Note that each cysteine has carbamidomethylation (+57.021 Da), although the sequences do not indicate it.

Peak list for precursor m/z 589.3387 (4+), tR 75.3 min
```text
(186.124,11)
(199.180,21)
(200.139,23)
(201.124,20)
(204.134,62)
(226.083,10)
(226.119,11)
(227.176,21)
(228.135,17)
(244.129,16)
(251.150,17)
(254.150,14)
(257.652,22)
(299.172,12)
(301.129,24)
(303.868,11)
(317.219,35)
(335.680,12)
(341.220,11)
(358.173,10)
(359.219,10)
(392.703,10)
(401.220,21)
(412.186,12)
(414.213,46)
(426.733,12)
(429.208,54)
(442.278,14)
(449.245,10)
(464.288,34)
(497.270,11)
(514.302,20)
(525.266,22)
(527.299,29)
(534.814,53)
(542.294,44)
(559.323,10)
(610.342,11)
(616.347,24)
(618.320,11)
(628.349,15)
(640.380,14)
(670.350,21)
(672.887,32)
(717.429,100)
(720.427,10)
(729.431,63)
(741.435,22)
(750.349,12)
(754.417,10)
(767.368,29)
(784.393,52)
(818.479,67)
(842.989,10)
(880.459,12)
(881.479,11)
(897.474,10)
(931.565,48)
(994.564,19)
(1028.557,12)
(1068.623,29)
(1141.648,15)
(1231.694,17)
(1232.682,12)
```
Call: DKNALQNIILYHLTPGVFIGK (confident, 99%)
Calculated monoisotopic mass: 2353.3158 Da
Precursor mass error: +4.2 ppm
Share of listed intensity explained: 82%
Backbone bonds with an ion: 16 of 20
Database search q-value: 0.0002
Protein match: Periostin (POSTN, Q15063)
Location: 555-575
Taxon: Homo sapiens
Order not shown by the fragments: D1-K2, P15-V17, G20-K21
Annotation: {"717.429": "y7", "818.479": "y8", "729.431": "y13^2", "204.134": "y2", "429.208": "b4", "534.814": "y10^2", "784.393": "b7", "931.565": "y9", "414.213": "LYH internal", "542.294": "b5", "317.219": "y3", "464.288": "y4", "672.887": "y12^2", "767.368": "b7-NH3", "1068.623": "y10", "527.299": "ILYH internal", "616.347": "y11^2", "301.129": "YH internal", "200.139": "NI-CO internal", "525.266": "b5-NH3", "227.176": "II internal", "670.350": "b6", "401.220": "PGVF internal", "199.180": "II-CO internal", "514.302": "a5", "1231.694": "y11", "251.150": "HL internal", "228.135": "NI internal", "244.129": "b2", "254.150": "PGV internal", "412.186": "b4-NH3", "880.459": "b8-NH3", "335.680": "b6^2", "299.172": "NAL internal", "186.124": "y2-H2O", "226.119": "b2-H2O", "341.220": "NII internal", "497.270": "b9-NH3^2", "842.989": "y15^2", "358.173": "b3", "897.474": "b8", "392.703": "b7^2", "359.219": "y7^2", "720.427": "y13-H2O^2", "449.245": "b8^2"}

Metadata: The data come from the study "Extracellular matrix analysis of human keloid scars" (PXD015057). Source organism: Homo sapiens. Sample details: material: dermis (de-epithelialized skin); extract: 0.5 M sodium chloride (loosely bound ECM fraction). Peptides were produced with trypsin as the protease. Instrument of acquisition: Q Exactive.